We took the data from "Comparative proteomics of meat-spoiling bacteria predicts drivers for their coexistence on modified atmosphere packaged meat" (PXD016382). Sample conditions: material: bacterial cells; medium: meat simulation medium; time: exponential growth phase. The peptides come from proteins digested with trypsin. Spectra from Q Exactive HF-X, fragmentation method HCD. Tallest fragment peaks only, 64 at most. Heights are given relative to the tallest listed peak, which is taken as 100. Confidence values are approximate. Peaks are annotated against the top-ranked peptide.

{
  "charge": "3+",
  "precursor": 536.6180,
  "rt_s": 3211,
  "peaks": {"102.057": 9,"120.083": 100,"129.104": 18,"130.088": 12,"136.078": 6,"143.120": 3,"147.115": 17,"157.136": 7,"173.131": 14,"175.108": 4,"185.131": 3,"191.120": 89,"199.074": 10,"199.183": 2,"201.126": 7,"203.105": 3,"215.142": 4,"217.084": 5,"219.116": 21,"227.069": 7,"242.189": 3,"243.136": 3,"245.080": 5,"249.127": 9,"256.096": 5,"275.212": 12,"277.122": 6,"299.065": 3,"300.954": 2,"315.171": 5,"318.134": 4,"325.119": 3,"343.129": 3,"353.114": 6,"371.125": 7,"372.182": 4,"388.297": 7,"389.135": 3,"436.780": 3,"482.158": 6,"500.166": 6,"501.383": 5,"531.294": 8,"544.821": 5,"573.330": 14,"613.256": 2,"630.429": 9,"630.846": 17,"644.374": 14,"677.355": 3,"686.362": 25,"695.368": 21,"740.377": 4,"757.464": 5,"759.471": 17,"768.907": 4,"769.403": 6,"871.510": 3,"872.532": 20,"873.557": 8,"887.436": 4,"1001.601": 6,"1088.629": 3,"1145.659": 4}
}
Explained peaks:
y1 +K	147.12
y2 +K	275.21
y3 +L	388.30
y4 +L	501.38
y5 +E	630.43
y6 +E	759.47
y7^2+ +L	436.78
y8 +E	1001.60
y9 +S	1088.63
y9^2+	544.82
y10 +G	1145.66
y10^2+	573.33
y11^2+ +D	630.85
y12^2+ +E	695.37
y13^2+ +F	768.91
b2 +AF	219.12
y1-H2O	129.10
y1-NH3	130.09
y12-H2O^2+	686.36
a2	191.12
int(SE-H2O)	199.07
int(EL-CO)	215.14
int(SE)	217.08
int(ED-H2O)	227.07
int(LK)	242.19
int(EL)	243.14
int(ED)	245.08
int(FE-CO)	249.13
int(FE)	277.12
int(ELE)	372.18
int(EDGS)	389.14
immonium E	102.06
immonium F	120.08
y13^2+ 13C	769.40
Sequence: AFEDGSELEELLKK
Assignment confidence: secure
Mods: none | Molecular formula: C71H114N16O26 | Backbone bonds with an ion: 13 of 13 | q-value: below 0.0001 | Measured neutral mass: 1606.832 Da